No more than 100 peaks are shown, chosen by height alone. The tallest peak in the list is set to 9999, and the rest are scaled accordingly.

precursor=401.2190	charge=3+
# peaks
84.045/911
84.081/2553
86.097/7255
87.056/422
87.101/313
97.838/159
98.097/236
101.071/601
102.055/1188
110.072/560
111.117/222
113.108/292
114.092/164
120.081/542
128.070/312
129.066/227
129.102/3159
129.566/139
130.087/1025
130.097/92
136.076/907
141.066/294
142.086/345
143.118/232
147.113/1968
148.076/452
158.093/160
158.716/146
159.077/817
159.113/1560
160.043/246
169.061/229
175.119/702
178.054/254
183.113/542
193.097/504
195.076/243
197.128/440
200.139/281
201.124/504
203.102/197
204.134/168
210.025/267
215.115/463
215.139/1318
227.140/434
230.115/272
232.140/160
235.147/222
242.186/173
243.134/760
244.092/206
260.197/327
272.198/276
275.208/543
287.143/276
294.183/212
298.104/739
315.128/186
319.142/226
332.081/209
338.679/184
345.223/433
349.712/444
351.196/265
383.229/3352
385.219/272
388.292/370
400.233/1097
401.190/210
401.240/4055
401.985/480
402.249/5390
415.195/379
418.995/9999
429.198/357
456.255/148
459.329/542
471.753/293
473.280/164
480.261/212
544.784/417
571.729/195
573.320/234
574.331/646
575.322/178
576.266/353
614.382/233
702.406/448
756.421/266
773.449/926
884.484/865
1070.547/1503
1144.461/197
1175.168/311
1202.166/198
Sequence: IEE[Carbamidomethyl]ANEALKK
Estimated confidence: fairly high, 90%
Next best: nothing close
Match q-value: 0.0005; Protein match: Small ribosomal subunit protein uS2 (rpsB, A5FJG9); Species: Flavobacterium johnsoniae; Measured neutral mass: 1200.635 Da; Residues whose order the peaks leave open: A4-E6
Ions assigned: 84.05 E-H2O immonium, 84.08 K-NH3 immonium, 86.10 L/I immonium, 87.06 N immonium, 87.10 L/I immonium 13C, 102.06 E immonium, 129.10 y1-H2O, 130.09 y1-NH3, 147.11 y1, 215.14 a2, 243.13 b2, 275.21 y2, 315.13 int ANE, 388.29 y3, 429.20 b3, 459.33 y4, 480.26 y8++, 544.78 y9++, 756.42 y7-NH3, 773.45 y7, 1070.55 y9-H2O

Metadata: The analysed material came from Flavobacterium johnsoniae. The sample: strain: CJ1827 (streptomycin-resistant derivative of ATCC 17061); material: cell lysate; medium: Casitone Yeast Extract (CYE); extract: anti-GFP co-immunoprecipitation after DSSO cross-linking. Peptides were generated by digestion with trypsin. Which instrument? Q Exactive Plus. Fragment m/z values are singly charged equivalents where a charge could be assigned, and as recorded otherwise.